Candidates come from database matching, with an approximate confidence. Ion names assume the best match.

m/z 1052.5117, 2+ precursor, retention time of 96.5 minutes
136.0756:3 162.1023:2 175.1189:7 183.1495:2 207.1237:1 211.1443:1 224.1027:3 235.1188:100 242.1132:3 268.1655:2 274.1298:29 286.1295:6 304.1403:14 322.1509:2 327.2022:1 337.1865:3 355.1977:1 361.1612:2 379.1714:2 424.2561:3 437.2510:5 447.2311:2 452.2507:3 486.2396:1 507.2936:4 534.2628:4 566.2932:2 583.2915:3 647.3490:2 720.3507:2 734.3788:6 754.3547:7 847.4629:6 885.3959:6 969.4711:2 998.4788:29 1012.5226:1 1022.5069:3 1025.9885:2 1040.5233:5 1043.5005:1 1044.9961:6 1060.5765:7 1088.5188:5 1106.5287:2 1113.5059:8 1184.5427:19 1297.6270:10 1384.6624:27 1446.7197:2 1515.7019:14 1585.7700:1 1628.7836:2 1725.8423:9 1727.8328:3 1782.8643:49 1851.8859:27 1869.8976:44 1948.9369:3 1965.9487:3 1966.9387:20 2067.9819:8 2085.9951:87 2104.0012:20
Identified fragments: {"y1 +R": 175.1189, "y3 +YV": 437.2510, "y4 +E": 566.2932, "y6 +GM": 754.3547, "y7 +M": 885.3959, "y8 +L": 998.4788, "y9 +D": 1113.5059, "y10 +A": 1184.5427, "y11 +I": 1297.6270, "y12 +S": 1384.6624, "y13 +M": 1515.7019, "y14 +L": 1628.7836, "y15 +P": 1725.8423, "y16 +G": 1782.8643, "y17 +S": 1869.8976, "y18 +P": 1966.9387, "b2 +HP": 235.1188, "b3 +S": 322.1509, "b4 +G": 379.1714, "b7 +PLM": 720.3507, "b11": 1106.5287, "y17-H2O": 1851.8859, "y18-H2O": 1948.9369, "b3-H2O": 304.1403, "b4-H2O": 361.1612, "b11-H2O": 1088.5188, "a2": 207.1237, "precursor-H2O 2+": 1043.5005, "precursor": 2104.0012, "internal-PL-CO": 183.1495, "internal-PL": 211.1443, "internal-PSG-H2O": 224.1027, "internal-PSG": 242.1132, "internal-GPL": 268.1655, "internal-SGPL": 355.1977, "internal-PSGPL": 452.2507, "internal-PSGPLM": 583.2915, "imm. Y": 136.0756}
Candidates, best first:
  HPSGPLMSIADLMGMEYVR, high, 99%
Mods: none
Elemental formula: C91H146N24O27S3
Theoretical neutral mass: 2102.9951 Da
Error: +6.5 ppm
Matched intensity: 70%
Cleavages seen: 16 of 18
Protein's organism: Candidatus Methylomirabilis
Neutral mass: 2103.009 Da
Residues whose order the peaks leave open: G14-M15, Y17-V18

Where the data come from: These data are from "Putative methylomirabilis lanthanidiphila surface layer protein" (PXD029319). The sample was sourced from Candidatus Methylomirabilis lanthanidiphila. The sample: material: enriched S-layer patches from bioreactor enrichment culture; medium: nitrite mineral medium with methane; extract: S-layer enrichment (SDS boiling, ultracentrifugation). Protease used: trypsin. Instrument = Q Exactive.